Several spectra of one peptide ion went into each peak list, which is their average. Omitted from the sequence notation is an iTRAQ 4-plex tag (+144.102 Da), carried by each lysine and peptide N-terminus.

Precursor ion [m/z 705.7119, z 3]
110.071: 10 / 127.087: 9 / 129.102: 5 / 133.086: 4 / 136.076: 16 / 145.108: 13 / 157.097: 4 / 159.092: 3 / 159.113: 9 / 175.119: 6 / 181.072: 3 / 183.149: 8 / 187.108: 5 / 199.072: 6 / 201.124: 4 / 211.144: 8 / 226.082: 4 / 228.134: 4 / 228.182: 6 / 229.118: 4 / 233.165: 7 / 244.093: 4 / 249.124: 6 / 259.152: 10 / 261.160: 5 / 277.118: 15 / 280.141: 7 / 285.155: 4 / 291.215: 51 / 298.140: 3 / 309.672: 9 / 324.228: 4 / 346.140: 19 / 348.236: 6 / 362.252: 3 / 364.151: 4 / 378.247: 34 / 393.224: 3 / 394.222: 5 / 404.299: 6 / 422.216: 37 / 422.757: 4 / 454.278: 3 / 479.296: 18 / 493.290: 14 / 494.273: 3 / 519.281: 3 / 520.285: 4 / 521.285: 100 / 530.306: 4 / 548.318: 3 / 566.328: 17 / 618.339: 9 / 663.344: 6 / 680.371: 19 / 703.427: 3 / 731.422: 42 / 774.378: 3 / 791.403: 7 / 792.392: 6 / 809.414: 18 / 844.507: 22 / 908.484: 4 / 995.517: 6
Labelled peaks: imm Y 136.076 | whole tag 145.108 | internal-SV-CO 159.113 | internal-PI-CO 183.149 | internal-SV 187.108 | internal-VE-CO 201.124 | internal-PI 211.144 | internal-EN-H2O 226.082 | internal-VE 229.118 | internal-IF-CO 233.165 | internal-EN 244.093 | internal-FE-CO 249.124 | b1 259.152 | internal-IF 261.160 | internal-FE 277.118 | y1 291.215 | internal-PII 324.228 | internal-FES-H2O 346.140 | internal-FES 364.151 | y2 378.247 | a2 394.222 | b2 422.216 | y3 479.296 | a3 493.290 | b3 521.285 | y4-H2O 548.318 | y4 566.328 | b4 618.339 | y5-NH3 663.344 | y5 680.371 | a5 703.427 | b5 731.422 | y6-H2O 791.403 | y6-NH3 792.392 | y6 809.414 | b6 844.507 | y7 908.484 | y8 995.517
Peptide candidates:
- NYVPIIFESVENSTSK (0.99)
PTMs: only the fixed ones | Cleavages seen: 14 of 15 | Order not fixed by the main ion series: F7-E8

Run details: Derived from Plasmodium falciparum. Fragmented using HCD.